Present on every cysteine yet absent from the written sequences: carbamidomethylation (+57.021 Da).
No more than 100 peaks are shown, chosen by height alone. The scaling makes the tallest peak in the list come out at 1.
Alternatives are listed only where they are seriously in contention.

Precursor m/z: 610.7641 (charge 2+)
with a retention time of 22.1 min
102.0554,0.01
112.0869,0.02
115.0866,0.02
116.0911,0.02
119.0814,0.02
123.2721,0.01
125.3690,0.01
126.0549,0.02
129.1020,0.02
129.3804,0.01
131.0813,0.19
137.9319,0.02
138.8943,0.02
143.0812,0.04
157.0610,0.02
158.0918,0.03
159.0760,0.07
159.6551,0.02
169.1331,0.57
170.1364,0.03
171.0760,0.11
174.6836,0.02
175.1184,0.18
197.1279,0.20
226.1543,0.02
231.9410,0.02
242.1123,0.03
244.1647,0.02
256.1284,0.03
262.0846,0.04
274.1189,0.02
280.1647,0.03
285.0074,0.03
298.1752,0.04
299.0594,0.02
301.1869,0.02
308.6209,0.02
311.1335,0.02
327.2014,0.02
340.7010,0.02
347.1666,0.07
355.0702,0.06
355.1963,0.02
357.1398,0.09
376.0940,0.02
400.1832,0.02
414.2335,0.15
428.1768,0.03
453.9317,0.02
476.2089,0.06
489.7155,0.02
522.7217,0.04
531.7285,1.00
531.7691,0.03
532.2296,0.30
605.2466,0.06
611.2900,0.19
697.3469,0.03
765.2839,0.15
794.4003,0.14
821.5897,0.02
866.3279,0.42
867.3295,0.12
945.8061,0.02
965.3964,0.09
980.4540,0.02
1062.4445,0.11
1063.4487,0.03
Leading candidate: SAPVTCEEGDR
Certainty: near certain
PTMs: only the fixed ones
Molecular formula: C47H77N15O21S
Calculated monoisotopic mass: 1219.5139 Da
Mass error: -0.2 ppm
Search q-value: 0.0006
Protein's organism: Brugia malayi
Precursor neutral mass: 1219.514 Da
Termini: one end was not made by the enzyme
Stretches of unproven order: S1-A2, G9-D10
Matched peaks: y1 = 175.12 | y3 = 347.17 | y4 = 476.21 | y5 = 605.25 | y6 = 765.28 | y7 = 866.33 | y8 = 965.40 | y9 = 1062.44 | y9 2+ = 531.73 | b2 = 159.08 | b3 = 256.13 | b4 = 355.20 | y1-NH3 = 158.09 | y9-H2O 2+ = 522.72 | a2 = 131.08 | a4 = 327.20 | internal PV-CO = 169.13 | internal PV = 197.13 | internal TC = 262.08 | internal PVT-H2O = 280.16 | internal PVT = 298.18 | imm E = 102.06 | imm R-NH3 = 112.09 | internal PV-CO M+1 = 170.14 | y9 2+ M+1 = 532.23 | y7 M+1 = 867.33 | y9 M+1 = 1063.45

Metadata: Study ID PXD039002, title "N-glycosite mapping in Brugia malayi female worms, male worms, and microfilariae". Material from Brugia malayi was analysed. Sample conditions: material: whole worms; time: adult female; treatment: PNGase F deglycosylation in 18O water; extract: total tryptic peptides (no enrichment). Enzyme used for proteolysis: trypsin. Mass spectrometer Q Exactive, fragmentation HCD.